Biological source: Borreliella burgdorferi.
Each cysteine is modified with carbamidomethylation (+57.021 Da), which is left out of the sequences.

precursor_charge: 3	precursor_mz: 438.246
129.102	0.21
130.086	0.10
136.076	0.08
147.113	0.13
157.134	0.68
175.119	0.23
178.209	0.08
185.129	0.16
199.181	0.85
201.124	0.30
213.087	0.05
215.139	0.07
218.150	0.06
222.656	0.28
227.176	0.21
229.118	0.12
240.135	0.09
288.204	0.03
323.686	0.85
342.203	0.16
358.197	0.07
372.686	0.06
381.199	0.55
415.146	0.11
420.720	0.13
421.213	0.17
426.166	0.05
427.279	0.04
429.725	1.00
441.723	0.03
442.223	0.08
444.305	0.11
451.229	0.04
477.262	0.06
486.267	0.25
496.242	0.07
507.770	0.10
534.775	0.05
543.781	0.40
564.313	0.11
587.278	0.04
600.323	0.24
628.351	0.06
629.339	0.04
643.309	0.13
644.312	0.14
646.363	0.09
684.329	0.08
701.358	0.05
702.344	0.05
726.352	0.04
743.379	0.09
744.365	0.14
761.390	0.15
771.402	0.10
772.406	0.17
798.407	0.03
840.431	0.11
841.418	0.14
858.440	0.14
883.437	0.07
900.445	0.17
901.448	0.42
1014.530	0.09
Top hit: IDLLFKGLVS[Phospho]K [98%]
Modified residues: phosphorylation on S10
Calculated mass: 1311.7203 Da
Neutral mass: 1311.716 Da
Labelled peaks: y1-H2O 129.102; y1-NH3 130.086; y1 147.113; a2 201.124; b2 229.118; b3 342.203; y7-H2O++ 420.720; y7-NH3++ 421.213; y7++ 429.725; y8-H2O++ 477.262; y8++ 486.267; y10++ 600.323; y7-H2O 840.431; y7-NH3 841.418; y7 858.440